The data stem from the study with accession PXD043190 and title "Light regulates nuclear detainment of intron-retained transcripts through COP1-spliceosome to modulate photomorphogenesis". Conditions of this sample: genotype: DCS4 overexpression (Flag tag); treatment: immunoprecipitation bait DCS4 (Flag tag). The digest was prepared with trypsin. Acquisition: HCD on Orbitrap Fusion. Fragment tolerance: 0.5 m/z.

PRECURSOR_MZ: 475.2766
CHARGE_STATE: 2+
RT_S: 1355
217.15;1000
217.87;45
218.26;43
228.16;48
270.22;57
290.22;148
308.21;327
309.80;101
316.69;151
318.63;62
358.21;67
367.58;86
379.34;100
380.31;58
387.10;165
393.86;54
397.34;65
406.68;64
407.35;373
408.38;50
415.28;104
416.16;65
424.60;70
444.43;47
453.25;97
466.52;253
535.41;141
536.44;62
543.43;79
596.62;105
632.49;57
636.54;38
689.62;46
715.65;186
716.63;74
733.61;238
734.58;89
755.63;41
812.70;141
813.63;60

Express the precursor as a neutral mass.
The expression (m/z − 1.00728) × 2 evaluates to 948.539 Da.

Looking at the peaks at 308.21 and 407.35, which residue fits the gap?
The gap is 99.14, which matches valine (V), residue mass 99.07.

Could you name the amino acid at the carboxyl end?
Residue: threonine (T).

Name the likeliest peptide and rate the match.
HGLVKPTPT (99%)

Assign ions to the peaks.
217.15	y(2)
415.28	y(4)
543.43	y(5)
755.63	y(7)
308.21	b(3)
407.35	b(4)
535.41	b(5)
632.49	b(6)
733.61	b(7)
367.58	b(7)^2
397.34	y(4)-H2O
290.22	b(3)-H2O
379.34	a(4)
812.70	y(8) or b(8)-H2O
466.52	precursor-H2O^2
408.38	b(4) isotope
536.44	b(5) isotope
734.58	b(7) isotope

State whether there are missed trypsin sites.
Missed cleavages: none.

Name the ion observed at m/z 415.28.
For m/z 415.28, the assignment is y(4): the last 4 residues (PTPT), charge 1+.